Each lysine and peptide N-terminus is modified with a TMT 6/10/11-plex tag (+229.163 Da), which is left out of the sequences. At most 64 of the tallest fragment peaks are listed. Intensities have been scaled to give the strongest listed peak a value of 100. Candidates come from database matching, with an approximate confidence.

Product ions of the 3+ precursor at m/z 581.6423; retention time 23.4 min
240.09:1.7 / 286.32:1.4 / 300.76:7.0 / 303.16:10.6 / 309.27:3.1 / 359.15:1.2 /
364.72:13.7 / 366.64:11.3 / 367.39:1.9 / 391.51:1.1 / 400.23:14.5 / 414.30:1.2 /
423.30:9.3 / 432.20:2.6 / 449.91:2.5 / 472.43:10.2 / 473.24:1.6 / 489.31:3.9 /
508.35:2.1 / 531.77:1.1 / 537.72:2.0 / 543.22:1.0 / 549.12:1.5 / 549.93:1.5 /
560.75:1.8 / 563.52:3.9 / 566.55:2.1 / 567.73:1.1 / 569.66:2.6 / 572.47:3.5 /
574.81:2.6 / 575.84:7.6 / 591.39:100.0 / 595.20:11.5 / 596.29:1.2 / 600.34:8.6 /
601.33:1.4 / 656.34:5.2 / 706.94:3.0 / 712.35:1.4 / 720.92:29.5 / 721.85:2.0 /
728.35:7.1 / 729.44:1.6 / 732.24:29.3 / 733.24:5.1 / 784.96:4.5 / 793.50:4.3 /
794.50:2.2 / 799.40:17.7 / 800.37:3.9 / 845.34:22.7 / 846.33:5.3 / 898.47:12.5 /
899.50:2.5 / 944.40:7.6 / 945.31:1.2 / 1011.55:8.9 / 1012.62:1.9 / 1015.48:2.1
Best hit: ELQQAVLHM[+31.9898]EQR [90%]
PTMs: dioxidation on M9
Molecular formula: C70[13C]4H124N21[15N]O24S
Theoretical neutral mass: 1741.8984 Da
Mass error: +3.8 ppm
Bond coverage: 9 of 11
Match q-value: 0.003
From protein: Nucleobindin-1 (NUCB1, Q02818)
Taxon: Homo sapiens
Measured neutral mass: 1741.905 Da
Order not fixed by the main ion series: E1-Q3
Matched peaks: 720.92 (b_10 2+); 732.24 (y_5); 845.34 (y_6); 799.40 (b_5); 400.23 (b_5 2+); 364.72 (b_4 2+); 898.47 (b_6); 595.20 (y_4); 366.64 (y_5 2+); 303.16 (y_2); 472.43 (b_2 or y_7 2+); 423.30 (y_6 2+); 1011.55 (b_7); 600.34 (b_3); 944.40 (y_7); 728.35 (b_4); 846.33 (y_6 isotope); 656.34 (b_9 2+); 733.24 (y_5 isotope); 784.96 (b_11 2+); 800.37 (b_5 isotope); 574.81 (b_8 2+); 432.20 (y_3); 899.50 (b_6 isotope); 449.91 (b_6 2+); 1015.48 (y_8); 508.35 (y_8 2+); 1012.62 (b_7 isotope); 729.44 (b_4 isotope); 601.33 (b_3 isotope); 596.29 (y_4 isotope); 945.31 (y_7 isotope)

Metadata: The sample was prepared from Homo sapiens. The enzyme used for digestion was trypsin. Instrument: Orbitrap Fusion Lumos; fragmentation: CID. Fragments were measured at unit resolution, so match them within 0.5 m/z.